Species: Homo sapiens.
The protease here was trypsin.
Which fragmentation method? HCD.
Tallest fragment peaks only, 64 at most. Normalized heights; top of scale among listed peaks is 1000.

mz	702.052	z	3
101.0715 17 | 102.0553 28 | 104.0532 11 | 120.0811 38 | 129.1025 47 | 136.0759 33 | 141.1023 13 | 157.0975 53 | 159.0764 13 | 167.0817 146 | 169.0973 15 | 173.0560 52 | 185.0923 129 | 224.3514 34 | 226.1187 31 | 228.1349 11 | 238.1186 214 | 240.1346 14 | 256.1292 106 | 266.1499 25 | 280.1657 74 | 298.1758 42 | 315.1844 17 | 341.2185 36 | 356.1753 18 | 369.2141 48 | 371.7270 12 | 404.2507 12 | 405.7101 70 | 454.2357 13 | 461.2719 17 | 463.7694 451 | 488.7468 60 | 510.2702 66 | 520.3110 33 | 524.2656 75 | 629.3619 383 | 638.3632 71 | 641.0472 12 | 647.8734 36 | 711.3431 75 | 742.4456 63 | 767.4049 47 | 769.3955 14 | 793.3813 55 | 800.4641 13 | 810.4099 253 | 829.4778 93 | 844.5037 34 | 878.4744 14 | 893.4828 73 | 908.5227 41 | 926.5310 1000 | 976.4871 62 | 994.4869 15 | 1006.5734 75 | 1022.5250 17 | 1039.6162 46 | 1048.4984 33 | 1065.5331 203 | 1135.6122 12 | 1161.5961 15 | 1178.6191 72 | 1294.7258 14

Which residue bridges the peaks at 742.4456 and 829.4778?
The residue matching the gap of 87.0322 is serine (S), residue mass 87.0320.

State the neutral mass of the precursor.
The calculation (m/z − 1.00728) × 3 returns 2103.134 Da.

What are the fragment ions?
  404.2507 y4
  461.2719 y5
  629.3619 y7
  315.1844 y7^2
  742.4456 y8
  371.7270 y8^2
  829.4778 y9
  926.5310 y10
  463.7694 y10^2
  1039.6162 y11
  520.3110 y11^2
  1294.7258 y14
  647.8734 y14^2
  173.0560 b1
  711.3431 b6
  356.1753 b6^2
  810.4099 b7
  405.7101 b7^2
  454.2357 b8^2
  994.4869 b9
  1065.5331 b10
  1178.6191 b11
  129.1025 y1-18
  908.5227 y10-18
  793.3813 b7-17
  976.4871 b9-18
  488.7468 b9-18^2
  1048.4984 b10-17
  524.2656 b10-18^2
  1161.5961 b11-17
  141.1023 int. PA-28
  157.0975 int. PS-28
  159.0764 int. SA
  167.0817 int. PS-18
  169.0973 int. PA
  185.0923 int. PS
  226.1187 int. PQ
  238.1186 int. PSA-18
  256.1292 int. PSA
  280.1657 int. LPS-18
  298.1758 int. LPS
  369.2141 int. PSAL
  510.2702 int. PQANV
  101.0715 Q immonium
  102.0553 E immonium

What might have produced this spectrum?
{"[+43.0058]-EKPQANVPSALPSLPAGSGLK": "almost certain"}

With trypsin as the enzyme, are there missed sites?
No site was missed.

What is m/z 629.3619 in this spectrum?
m/z 629.3619 is assigned as y7, that is, the last 7 residues (PAGSGLK), charge 1+.